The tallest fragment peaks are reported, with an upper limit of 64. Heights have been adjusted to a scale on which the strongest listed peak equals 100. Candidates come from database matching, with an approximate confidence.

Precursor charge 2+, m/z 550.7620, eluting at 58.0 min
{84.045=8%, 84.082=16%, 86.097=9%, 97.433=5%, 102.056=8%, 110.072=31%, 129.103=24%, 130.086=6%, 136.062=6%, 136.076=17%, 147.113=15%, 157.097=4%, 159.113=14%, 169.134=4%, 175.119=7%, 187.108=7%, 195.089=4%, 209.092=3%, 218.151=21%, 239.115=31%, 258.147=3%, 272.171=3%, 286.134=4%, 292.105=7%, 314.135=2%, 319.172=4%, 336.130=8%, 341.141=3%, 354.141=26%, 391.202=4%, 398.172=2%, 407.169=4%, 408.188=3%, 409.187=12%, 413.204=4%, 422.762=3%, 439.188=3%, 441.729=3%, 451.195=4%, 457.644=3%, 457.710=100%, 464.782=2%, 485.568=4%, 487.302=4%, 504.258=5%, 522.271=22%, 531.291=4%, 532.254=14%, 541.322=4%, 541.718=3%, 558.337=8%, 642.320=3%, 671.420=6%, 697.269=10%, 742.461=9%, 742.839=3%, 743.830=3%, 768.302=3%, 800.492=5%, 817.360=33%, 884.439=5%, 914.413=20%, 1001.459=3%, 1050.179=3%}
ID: VSPPEDEEAK
Estimated probability: 0.99
Next best: -
Chemical formula: C46H73N11O20
Theoretical neutral mass: 1099.5033 Da
Share of listed intensity explained: 47%
Backbone bonds with an ion: 4 of 9
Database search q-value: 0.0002
Protein: SURP and G-patch domain-containing protein 1 (Sugp1, Q8CH02)
Residues: 251-260
Peaks accounted for: y8++ (457.71); y7 (817.36); y1-H2O (129.10); y2 (218.15); y8 (914.41); immonium K-NH3 (84.08); y1 (147.11); a2 (159.11); y7++ (409.19); internal PPEDEE (697.27); immonium E (102.06); immonium E-H2O (84.05); b2 (187.11); y1-NH3 (130.09)
Probable second peptide in the scan: DGSVAIASKPR, 2+, precursor 550.81. Ions: y1 (175.12); y2 (272.17); y4 (487.30); y5 (558.34); y6 (671.42); y7 (742.46)

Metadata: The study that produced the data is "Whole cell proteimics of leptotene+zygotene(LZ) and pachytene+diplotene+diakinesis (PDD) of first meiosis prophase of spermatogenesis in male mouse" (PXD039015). Sample origin: Mus musculus. The digesting enzyme was trypsin. These are HCD spectra acquired on Q Exactive Plus.